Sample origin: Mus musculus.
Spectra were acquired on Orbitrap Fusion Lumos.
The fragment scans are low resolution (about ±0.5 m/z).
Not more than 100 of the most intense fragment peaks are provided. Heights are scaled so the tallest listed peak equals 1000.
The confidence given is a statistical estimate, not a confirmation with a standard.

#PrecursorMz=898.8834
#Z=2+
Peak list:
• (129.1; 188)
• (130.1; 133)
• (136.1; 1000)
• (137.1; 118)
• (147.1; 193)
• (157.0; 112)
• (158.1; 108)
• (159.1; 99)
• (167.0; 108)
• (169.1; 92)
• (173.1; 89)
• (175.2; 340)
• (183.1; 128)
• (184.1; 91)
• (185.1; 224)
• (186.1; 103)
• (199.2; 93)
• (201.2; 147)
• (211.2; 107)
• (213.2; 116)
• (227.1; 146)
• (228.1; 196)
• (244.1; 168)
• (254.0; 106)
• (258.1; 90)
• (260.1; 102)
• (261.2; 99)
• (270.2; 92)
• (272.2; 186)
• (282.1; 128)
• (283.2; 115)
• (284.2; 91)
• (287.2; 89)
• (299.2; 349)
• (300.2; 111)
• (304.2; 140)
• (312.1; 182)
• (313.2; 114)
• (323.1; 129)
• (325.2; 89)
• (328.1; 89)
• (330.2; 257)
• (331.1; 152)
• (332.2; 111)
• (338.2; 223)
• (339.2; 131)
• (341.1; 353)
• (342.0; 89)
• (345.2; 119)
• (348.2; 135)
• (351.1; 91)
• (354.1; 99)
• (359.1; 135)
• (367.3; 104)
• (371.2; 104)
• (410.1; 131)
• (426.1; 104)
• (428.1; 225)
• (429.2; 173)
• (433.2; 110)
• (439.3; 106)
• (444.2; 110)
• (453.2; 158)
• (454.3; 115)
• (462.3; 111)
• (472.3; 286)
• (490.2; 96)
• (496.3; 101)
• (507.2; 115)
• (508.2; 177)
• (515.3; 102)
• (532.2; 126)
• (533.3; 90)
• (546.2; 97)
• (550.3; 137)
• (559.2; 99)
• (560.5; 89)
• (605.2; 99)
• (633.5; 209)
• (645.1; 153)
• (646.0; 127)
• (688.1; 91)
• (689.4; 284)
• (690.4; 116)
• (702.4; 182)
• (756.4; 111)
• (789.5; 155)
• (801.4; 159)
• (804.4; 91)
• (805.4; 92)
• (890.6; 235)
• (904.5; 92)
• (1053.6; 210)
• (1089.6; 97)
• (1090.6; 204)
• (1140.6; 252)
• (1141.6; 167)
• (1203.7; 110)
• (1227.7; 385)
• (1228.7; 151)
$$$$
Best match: DSSS(ph)LSSYTSGVLEER
Probability correct: 45%
Runners-up: DS(ph)SSLSSYTSGVLEER 25%; DSS(ph)SLSSYTSGVLEER 15%; DSSSLS(ph)SYTSGVLEER 10%
The fragments leave the site open.
Organism: Mus musculus
Fragment assignments (first sequence): y1 at 175.2, y2 at 304.2, y3 at 433.2, y4 at 546.2, y6 at 702.4, y7 at 789.5, y9 at 1053.6, y10 at 1140.6, y11 at 1227.7, b2-H2O at 185.1, b3-H2O at 272.2, b4-H3PO4 at 359.1, b5-H3PO4 at 472.3, b6-H3PO4 at 559.2, immonium Y at 136.1, y10 iso1 at 1141.6, y11 iso1 at 1228.7